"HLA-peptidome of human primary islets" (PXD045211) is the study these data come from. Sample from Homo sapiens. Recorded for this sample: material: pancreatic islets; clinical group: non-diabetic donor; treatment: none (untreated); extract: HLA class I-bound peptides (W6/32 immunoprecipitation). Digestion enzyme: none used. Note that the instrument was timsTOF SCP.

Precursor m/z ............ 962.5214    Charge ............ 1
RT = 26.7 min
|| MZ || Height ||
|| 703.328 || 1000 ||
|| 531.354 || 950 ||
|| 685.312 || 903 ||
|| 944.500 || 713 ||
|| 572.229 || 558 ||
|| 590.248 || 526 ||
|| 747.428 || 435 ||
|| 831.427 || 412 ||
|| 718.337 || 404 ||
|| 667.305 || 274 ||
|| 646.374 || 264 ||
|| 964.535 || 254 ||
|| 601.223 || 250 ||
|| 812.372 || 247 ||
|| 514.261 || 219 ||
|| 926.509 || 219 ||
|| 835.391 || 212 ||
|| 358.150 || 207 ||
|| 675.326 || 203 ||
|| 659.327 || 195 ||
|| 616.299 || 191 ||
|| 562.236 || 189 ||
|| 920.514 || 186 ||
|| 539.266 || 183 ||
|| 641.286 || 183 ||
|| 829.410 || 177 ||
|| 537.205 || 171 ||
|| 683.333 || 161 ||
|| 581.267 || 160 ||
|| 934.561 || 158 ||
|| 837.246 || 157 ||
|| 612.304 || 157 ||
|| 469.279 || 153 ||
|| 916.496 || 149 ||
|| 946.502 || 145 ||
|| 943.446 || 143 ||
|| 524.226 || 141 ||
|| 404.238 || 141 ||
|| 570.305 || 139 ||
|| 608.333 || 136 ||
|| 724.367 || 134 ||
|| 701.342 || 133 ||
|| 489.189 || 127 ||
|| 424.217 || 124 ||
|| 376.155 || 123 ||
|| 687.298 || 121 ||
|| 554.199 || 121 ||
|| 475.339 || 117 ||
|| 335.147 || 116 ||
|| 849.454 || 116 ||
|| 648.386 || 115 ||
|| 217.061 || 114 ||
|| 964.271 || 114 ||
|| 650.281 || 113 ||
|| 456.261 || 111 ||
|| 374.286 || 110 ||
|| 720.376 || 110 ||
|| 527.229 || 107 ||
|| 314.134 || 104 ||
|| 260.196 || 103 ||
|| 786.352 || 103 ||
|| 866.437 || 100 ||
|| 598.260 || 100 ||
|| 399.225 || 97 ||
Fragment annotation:
| m/z | ion |
|---|---|
| 260.196 | y2 |
| 531.354 | y5 |
| 646.374 | y6 |
| 747.428 | y7 |
| 489.189 | b5 |
| 590.248 | b6 |
| 703.328 | b7 |
| 831.427 | b8 |
| 572.229 | b6-H2O |
| 685.312 | b7-H2O |
| 675.326 | a7 |
| 944.500 | prec-H2O |
Sequences that fit:
- SQTDGTLKI (prob. 0.99)
Modifications: none
Monoisotopic mass: 961.5080 Da
Precursor mass error: +6.3 ppm
Share of listed intensity explained: 43%
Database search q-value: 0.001
Source protein: A-kinase anchor protein 9 (AKAP9, Q99996)
Position in protein: 2780-2788
Organism: Homo sapiens
Observed mass: 961.514 Da
Residues whose order the peaks leave open: S1-Q2